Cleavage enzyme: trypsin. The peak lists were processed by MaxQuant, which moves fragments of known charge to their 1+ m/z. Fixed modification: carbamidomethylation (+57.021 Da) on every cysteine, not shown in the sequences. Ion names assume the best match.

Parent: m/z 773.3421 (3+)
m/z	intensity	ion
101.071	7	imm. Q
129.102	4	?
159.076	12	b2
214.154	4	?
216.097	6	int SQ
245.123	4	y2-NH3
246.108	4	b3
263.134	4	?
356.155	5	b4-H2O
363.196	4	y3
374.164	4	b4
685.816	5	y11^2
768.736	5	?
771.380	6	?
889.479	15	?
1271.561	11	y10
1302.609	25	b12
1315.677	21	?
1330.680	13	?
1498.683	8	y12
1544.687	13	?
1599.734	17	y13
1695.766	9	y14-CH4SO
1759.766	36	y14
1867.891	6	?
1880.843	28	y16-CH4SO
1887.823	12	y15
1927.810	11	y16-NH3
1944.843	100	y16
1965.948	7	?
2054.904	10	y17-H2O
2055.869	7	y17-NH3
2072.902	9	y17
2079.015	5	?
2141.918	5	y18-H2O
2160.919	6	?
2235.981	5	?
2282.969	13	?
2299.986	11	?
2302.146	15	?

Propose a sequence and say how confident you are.
TGSQGQCTQVRVEFM(+15.99)DDTSR
Estimated confidence: 0.99

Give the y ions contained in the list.
y3, y10, y11, y12, y13, y14, y15, y16 and y17.